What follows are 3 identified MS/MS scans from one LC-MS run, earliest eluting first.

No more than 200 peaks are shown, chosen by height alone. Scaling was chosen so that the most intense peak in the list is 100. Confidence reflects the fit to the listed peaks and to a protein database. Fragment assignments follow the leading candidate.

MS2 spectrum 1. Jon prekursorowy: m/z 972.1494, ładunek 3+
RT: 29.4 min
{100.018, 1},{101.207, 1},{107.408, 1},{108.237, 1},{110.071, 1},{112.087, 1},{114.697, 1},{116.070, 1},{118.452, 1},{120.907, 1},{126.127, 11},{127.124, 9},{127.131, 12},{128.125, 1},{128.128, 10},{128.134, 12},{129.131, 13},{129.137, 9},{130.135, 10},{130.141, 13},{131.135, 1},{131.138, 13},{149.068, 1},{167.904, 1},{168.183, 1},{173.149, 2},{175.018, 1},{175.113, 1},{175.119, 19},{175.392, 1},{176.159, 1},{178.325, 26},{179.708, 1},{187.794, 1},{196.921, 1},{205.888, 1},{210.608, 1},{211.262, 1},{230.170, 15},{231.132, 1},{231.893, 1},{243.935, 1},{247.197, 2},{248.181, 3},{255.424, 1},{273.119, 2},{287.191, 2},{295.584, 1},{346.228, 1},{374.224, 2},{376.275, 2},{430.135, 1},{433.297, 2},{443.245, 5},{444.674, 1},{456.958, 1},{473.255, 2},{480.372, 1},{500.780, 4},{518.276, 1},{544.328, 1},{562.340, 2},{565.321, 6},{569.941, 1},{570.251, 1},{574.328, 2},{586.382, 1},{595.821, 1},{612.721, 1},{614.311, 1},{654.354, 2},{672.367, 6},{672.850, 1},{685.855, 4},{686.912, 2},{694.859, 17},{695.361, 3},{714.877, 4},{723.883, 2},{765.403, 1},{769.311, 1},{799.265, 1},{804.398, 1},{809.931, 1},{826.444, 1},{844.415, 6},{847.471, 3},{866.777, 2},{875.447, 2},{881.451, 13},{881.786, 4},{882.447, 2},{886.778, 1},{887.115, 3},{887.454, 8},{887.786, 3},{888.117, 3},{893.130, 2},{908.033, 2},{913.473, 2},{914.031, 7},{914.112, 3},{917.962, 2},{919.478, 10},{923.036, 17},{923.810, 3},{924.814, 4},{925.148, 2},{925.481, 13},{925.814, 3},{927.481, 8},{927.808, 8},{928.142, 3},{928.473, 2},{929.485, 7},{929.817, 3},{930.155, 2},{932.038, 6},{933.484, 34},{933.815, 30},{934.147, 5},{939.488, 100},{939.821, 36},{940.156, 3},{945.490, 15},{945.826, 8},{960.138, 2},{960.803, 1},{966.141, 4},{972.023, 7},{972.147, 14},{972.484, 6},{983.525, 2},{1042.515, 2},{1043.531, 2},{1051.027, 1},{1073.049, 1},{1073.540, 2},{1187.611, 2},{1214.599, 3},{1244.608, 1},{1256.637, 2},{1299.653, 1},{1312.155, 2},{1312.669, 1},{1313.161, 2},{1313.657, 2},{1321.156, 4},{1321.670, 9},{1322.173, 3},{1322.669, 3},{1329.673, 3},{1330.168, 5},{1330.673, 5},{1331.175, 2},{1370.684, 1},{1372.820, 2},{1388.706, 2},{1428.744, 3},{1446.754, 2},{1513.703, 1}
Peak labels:
112.087	imm. R-NH3
126.127	reporter
127.124	reporter
127.131	reporter
128.125	reporter
128.128	reporter
128.134	reporter
129.131	reporter
129.137	reporter
130.135	reporter
130.141	reporter
131.135	reporter
131.138	reporter
175.119	y1+
230.170	intact tag
273.119	y2-NH3+
287.191	b1+
346.228	a2+
374.224	b2+
443.245	b3-H2O+
518.276	b4+
565.321	b9-H2O++
574.328	b9++
654.354	y6-H2O+
672.367	y6+
685.855	y13-H3PO4++
714.877	b12-H2O++
723.883	b12++
765.403	b13-H2O++
809.931	b14++
917.962	b16++
939.488	p-H3PO4+++
939.821	p-H3PO4+++ M+1
940.156	p-H3PO4+++ M+2
966.141	p-H2O+++
972.147	p+++
972.484	p+++ M+1
1073.049	b19-H3PO4++
1321.670	b24-H3PO4++
1322.173	b24-H3PO4++ M+1
1322.669	b24-H3PO4++ M+2
1428.744	b12-H2O+
1446.754	b12+
Best match: (+229.16)-GSSGGSGAK(+229.16)PSDTASEAT(+79.97)RPATLN(+0.98)R
Confidence: 0.90
Next best: nothing close

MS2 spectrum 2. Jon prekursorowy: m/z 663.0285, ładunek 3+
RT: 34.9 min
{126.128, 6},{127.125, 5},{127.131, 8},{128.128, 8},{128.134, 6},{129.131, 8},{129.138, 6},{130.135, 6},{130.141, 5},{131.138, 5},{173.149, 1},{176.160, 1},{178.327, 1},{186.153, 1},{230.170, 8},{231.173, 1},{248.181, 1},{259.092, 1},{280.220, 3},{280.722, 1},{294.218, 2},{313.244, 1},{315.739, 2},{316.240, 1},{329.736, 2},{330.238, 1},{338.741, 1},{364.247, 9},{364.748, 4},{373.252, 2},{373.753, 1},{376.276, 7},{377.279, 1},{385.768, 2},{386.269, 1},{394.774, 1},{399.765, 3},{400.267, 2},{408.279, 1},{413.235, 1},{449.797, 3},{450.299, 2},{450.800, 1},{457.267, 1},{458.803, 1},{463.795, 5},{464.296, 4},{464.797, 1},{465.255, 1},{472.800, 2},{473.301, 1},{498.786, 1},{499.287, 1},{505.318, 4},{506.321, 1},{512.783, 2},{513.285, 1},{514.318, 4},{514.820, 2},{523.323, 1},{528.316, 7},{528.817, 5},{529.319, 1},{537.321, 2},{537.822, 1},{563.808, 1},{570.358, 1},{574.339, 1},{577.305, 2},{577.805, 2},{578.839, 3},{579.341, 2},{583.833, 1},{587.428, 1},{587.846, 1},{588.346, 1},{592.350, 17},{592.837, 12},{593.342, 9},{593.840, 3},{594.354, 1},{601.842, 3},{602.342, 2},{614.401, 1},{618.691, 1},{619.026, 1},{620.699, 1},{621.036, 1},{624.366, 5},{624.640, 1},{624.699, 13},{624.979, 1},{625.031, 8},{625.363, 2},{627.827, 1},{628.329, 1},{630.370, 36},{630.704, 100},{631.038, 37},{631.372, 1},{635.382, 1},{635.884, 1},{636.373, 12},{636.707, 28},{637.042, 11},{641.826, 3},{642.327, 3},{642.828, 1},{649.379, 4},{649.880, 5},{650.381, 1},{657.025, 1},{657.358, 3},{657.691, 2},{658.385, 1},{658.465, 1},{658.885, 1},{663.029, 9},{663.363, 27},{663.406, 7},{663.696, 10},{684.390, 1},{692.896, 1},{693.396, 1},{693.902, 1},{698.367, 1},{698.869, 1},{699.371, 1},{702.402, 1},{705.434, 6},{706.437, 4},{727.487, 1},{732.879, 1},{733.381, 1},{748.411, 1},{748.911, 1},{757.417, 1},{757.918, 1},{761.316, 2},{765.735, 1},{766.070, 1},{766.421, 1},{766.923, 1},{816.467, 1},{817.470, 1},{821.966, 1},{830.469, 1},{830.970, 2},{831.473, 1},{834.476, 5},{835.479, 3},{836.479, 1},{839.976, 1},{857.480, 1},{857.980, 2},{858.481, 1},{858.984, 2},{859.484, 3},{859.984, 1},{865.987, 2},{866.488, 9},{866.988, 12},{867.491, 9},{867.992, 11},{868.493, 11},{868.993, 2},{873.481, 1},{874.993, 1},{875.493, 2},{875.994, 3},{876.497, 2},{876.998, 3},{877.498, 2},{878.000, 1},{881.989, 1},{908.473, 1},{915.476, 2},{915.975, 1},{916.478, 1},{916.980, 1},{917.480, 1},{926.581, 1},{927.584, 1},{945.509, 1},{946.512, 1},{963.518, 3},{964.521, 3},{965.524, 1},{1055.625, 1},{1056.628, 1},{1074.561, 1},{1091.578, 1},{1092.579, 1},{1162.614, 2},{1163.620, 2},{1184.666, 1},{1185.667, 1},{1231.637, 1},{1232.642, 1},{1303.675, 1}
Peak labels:
126.128	reporter
127.125	reporter
127.131	reporter
128.128	reporter
128.134	reporter
129.131	reporter
129.138	reporter
130.135	reporter
130.141	reporter
131.138	reporter
230.170	intact tag
231.173	intact tag M+1
294.218	b1++
329.736	b2++
330.238	b2++ M+1
364.247	b3-H3PO4++
364.748	b3-H3PO4++ M+1
376.276	y1+
377.279	y1+ M+1
399.765	b4-H3PO4++
400.267	b4-H3PO4++ M+1
413.235	b3++
463.795	b5-H3PO4++
464.296	b5-H3PO4++ M+1
464.797	b5-H3PO4++ M+2
512.783	b5++
513.285	b5++ M+1
528.316	b6-H3PO4++
528.817	b6-H3PO4++ M+1
529.319	b6-H3PO4++ M+2
574.339	y3-NH3+
577.305	b6++
577.805	b6++ M+1
587.428	b1+
592.837	b7-H3PO4++
593.342	b7-H3PO4++ M+1
593.840	b7-H3PO4++ M+2
641.826	b7++
642.327	b7++ M+1
642.828	b7++ M+2
649.379	b8-H3PO4++
649.880	b8-H3PO4++ M+1
650.381	b8-H3PO4++ M+2
657.025	p-NH3+++
657.358	p-NH3+++ M+1
657.691	p-NH3+++ M+2
658.465	b2+
692.896	b9-H3PO4++
693.396	b9-H3PO4++ M+1
693.902	b9-H3PO4++ M+2
698.367	b8++
698.869	b8++ M+1
699.371	b8++ M+2
727.487	b3-H3PO4+
732.879	b9-H2O++
733.381	b9-H2O++ M+1
816.467	y5-NH3+
817.470	y5-NH3+ M+1
926.581	b5-H3PO4+
927.584	b5-H3PO4+ M+1
945.509	y6-NH3+
946.512	y6-NH3+ M+1
1055.625	b6-H3PO4+
1056.628	b6-H3PO4+ M+1
1184.666	b7-H3PO4+
1185.667	b7-H3PO4+ M+1
Best match: (+229.16)-K(+229.16)AS(+79.97)AQEEISQK(+229.16) selected as M+1
Confidence: 0.85
Next best: (+229.16)-K(+229.16)ASAQEEIS(+79.97)Q(+0.98)K(+229.16), 0.15

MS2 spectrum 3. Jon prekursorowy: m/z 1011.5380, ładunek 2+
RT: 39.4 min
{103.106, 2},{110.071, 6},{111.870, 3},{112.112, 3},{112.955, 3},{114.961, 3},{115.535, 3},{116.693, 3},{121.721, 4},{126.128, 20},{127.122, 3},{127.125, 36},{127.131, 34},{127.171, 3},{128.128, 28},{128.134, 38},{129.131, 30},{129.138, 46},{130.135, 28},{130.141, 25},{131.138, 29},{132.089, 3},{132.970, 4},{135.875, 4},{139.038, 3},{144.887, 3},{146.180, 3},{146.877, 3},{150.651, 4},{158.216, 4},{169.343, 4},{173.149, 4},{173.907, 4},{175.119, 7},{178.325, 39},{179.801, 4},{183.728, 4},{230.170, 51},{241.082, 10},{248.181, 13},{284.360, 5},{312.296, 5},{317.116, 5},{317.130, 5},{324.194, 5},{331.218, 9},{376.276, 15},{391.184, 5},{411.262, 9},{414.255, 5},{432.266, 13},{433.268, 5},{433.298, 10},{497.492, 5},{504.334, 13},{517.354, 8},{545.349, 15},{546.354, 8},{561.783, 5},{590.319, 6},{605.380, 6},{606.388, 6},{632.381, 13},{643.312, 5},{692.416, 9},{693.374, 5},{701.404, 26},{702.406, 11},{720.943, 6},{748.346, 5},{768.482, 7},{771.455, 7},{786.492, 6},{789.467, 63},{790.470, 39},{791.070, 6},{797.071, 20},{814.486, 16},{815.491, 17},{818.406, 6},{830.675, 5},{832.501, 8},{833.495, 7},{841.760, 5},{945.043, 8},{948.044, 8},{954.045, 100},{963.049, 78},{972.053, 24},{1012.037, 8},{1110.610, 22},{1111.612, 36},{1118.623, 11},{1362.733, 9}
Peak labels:
110.071	imm. H
126.128	reporter
127.122	reporter
127.125	reporter
127.131	reporter
128.128	reporter
128.134	reporter
129.131	reporter
129.138	reporter
130.135	reporter
130.141	reporter
131.138	reporter
230.170	intact tag
331.218	b1+
376.276	y1+
414.255	b2-H2O+
432.266	b2+
433.268	b2+ M+1
433.298	y2+
504.334	y3+
517.354	a3+
545.349	b3+
546.354	b3+ M+1
605.380	y4+
632.381	b4+
692.416	y5+
701.404	b5-H3PO4+
702.406	b5-H3PO4+ M+1
771.455	y6-H2O+
789.467	y6+
790.470	y6+ M+1
814.486	b6-H3PO4+
1110.610	y9+
Best match: (+229.16)-TTLSS(+79.97)IPSHPSTAGK(+229.16)
Confidence: 0.85
Next best: (+229.16)-TTLSSIPS(+79.97)HPSTAGK(+229.16), 0.10

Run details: Species of origin: Mus musculus. Experimental condition: strain: C57BL/6J; material: quadriceps muscle; extract: TiO2 phosphopeptide enrichment (acetyl-lysine flow-through); sex: male; mixed groups: young, aged, aged + Corylin, pooled reference. Protein digestion was performed with trypsin. Instrument = Orbitrap Fusion Lumos.